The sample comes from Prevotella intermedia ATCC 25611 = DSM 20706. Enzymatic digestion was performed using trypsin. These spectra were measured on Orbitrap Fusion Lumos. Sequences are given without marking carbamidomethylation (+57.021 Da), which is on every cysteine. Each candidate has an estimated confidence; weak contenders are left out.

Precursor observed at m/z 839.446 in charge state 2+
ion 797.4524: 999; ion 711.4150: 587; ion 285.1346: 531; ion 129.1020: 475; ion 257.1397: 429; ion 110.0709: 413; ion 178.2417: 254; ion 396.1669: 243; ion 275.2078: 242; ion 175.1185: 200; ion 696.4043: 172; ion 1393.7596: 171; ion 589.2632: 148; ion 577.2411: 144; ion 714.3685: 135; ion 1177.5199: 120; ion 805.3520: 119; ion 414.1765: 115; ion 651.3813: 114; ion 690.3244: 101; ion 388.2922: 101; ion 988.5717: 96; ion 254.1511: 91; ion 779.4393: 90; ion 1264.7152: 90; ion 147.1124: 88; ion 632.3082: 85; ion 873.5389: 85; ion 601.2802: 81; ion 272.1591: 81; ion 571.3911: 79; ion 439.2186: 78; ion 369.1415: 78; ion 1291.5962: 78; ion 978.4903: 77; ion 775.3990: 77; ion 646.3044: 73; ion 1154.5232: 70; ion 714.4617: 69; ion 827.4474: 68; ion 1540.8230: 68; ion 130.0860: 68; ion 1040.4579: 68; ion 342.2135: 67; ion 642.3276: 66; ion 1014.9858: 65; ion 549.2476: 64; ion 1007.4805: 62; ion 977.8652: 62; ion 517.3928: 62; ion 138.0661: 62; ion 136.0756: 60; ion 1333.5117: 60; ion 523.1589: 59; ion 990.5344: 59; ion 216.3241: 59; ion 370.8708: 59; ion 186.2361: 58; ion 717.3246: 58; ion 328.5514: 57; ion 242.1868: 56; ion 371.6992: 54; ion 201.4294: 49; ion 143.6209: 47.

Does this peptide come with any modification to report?
No reportable modification.

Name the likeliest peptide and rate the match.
{"HFEYIDKEDIIKK": 0.99}

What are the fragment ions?
285.1346 [b2], 129.1020 [y1-H2O], 257.1397 [a2], 110.0709 [imm H], 396.1669 [b3-H2O], 275.2078 [y2], 1393.7596 [y11], 589.2632 [b9^2+], 577.2411 [b4], 1177.5199 [b9], 805.3520 [b6], 414.1765 [b3], 690.3244 [b5], 388.2922 [y3], 988.5717 [y8], 1264.7152 [y10], 147.1124 [y1], 873.5389 [y7], 1540.8230 [y12], 130.0860 [y1-NH3], 549.2476 [a4], 136.0756 [imm Y]